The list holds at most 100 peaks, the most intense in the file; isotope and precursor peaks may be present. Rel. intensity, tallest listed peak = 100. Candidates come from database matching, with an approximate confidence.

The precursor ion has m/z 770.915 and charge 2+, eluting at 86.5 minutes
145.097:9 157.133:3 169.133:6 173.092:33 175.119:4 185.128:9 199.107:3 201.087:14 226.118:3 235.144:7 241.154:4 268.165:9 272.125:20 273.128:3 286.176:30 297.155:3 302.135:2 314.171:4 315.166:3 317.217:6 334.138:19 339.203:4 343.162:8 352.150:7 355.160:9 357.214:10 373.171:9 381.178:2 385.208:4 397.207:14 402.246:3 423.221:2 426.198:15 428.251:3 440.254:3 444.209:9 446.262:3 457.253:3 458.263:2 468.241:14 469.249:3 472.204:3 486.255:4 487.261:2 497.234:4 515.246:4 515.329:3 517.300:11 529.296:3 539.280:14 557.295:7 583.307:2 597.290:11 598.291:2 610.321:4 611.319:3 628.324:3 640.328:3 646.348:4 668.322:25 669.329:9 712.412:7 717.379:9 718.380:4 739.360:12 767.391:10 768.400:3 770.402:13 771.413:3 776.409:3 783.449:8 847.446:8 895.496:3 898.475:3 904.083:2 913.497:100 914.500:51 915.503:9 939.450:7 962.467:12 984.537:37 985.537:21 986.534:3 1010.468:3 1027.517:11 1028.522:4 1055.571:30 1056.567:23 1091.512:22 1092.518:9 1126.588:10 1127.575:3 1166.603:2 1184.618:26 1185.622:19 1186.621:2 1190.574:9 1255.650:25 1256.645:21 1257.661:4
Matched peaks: 317.217 (y3), 446.262 (y4), 517.300 (y5), 646.348 (y6), 717.379 (y7), 913.497 (y9), 457.253 (y9(2+)), 984.537 (y10), 1055.571 (y11), 1184.618 (y12), 1255.650 (y13), 173.092 (b2), 286.176 (b3), 357.214 (b4), 486.255 (b5), 557.295 (b6), 628.324 (b7), 895.496 (b10), 428.251 (y4-H2O), 1166.603 (y12-H2O), 268.165 (b3-H2O), 339.203 (b4-H2O), 468.241 (b5-H2O), 539.280 (b6-H2O), 610.321 (b7-H2O), 145.097 (a2), 458.263 (a5), 529.296 (a6), 157.133 (internal AI-CO), 185.128 (internal AI), 201.087 (internal AE), 272.125 (internal AEA), 314.171 (internal IAE), 343.162 (internal AEAA), 385.208 (internal AIAE), 397.207 (internal PVAE), 597.290 (internal PVAEAE), 273.128 (internal AEA isotope), 487.261 (b5 isotope), 598.291 (internal PVAEAE isotope), 611.319 (b7-H2O isotope), 718.380 (y7 isotope), 914.500 (y9 isotope), 915.503 (y9 2nd isotope), 985.537 (y10 isotope), 986.534 (y10 2nd isotope), 1056.567 (y11 isotope), 1185.622 (y12 isotope), 1186.621 (y12 2nd isotope), 1256.645 (y13 isotope)
Candidate sequences: {"TAIAEAAPVAEAEAVK": "99%"}
Formula: C67H113N17O24
Theoretical neutral mass: 1539.8144 Da
Bonds covered: 11 of 15
Protein: histidine kinase (cheA, Q6MHS1)
Position in protein: 196-211
Observed mass: 1539.815 Da
Residues whose order the peaks leave open: T1-A2, P8-V9, A14-K16
Likely interfering peptide: TSYVEDANM(+15.99)LQVR (2+, m/z 771.37): 175.119 (y1), 352.150 (b3), 402.246 (y3), 515.329 (y4), 776.409 (y6), 847.446 (y7), 962.467 (y8), 1091.512 (y9)

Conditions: Cleaved with trypsin. Fragmentation was done with HCD.